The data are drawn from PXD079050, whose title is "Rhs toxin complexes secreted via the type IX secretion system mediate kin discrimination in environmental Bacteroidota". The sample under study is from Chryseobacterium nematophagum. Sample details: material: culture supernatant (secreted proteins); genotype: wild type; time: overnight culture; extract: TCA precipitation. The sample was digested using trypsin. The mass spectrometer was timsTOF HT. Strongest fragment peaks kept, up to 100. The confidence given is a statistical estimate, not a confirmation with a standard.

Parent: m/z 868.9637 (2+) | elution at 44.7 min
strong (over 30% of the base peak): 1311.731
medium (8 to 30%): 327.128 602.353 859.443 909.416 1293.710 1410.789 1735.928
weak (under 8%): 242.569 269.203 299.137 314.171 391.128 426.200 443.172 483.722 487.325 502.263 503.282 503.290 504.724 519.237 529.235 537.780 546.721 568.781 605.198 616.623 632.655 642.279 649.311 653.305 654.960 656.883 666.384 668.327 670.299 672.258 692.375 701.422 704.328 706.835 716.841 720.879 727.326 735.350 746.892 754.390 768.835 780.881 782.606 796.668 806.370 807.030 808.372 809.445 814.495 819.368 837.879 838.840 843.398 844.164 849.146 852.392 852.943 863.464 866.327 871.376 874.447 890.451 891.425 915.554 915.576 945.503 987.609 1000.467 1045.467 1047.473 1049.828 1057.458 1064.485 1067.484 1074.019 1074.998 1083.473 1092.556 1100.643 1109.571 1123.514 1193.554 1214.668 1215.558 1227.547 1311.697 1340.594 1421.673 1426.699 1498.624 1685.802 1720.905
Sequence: YYVPNNATLVVAGDIK (prob. 99%)
Modifications: none
Explained intensity: 41%
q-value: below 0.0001
Measured neutral mass: 1735.913 Da
Assignments:
* 503.282 = y5+
* 602.353 = y6+
* 701.422 = y7+
* 814.495 = y8+
* 915.554 = y9+
* 1100.643 = y11+
* 1214.668 = y12+
* 1311.731 = y13+
* 1410.789 = y14+
* 327.128 = b2+
* 426.200 = b3+
* 1293.710 = y13-H2O+
* 299.137 = a2+